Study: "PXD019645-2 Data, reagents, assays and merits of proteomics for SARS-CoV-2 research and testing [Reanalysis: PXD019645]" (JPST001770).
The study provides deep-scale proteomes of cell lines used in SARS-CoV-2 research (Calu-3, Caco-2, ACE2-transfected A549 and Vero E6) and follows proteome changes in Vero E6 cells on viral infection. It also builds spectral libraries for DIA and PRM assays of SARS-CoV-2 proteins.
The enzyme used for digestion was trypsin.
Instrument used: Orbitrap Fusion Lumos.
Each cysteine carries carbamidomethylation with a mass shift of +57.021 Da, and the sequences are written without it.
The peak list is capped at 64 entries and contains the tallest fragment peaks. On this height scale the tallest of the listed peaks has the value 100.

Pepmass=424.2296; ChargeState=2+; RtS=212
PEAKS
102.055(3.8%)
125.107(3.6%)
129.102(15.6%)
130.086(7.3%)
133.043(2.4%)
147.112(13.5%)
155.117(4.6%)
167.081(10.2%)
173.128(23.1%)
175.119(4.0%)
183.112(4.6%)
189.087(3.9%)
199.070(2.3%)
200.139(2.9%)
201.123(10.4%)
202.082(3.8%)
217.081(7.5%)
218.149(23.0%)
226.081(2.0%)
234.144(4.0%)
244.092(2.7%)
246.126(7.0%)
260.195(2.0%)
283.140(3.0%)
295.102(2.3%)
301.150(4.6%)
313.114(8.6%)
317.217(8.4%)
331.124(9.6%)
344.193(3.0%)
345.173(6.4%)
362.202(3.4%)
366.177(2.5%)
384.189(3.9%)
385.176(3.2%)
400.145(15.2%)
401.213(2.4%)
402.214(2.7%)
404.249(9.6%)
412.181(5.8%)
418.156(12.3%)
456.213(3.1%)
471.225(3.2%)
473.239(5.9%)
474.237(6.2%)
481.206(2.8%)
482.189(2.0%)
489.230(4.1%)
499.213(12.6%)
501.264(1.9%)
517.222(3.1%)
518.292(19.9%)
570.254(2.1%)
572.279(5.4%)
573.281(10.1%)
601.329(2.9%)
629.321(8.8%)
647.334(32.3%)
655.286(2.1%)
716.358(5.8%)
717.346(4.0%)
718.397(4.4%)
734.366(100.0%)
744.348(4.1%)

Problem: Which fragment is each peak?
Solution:
y1	147.112
y2	218.149
y3	317.217
y4	404.249
y5	518.292
y6	647.334
y7	734.366
b2	201.123
y1-H2O	129.102
y1-NH3	130.086
y2-H2O	200.139
y5-NH3	501.264
y6-H2O	629.321
y7-H2O	716.358
y7-NH3	717.346
b2-H2O	183.112
a2	173.128
SE-CO internal	189.087
SE-H2O internal	199.070
NS internal	202.082
SE internal	217.081
EN-H2O internal	226.081
EN internal	244.092
NSV-H2O internal	283.140
NSV internal	301.150
SEN-H2O internal	313.114
SEN internal	331.124
SENS internal	418.156
imm. E	102.055

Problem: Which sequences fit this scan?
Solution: LSENSVAK 99%

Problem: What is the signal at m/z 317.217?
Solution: At m/z 317.217: y3, corresponding to the last 3 residues (VAK), charge 1+.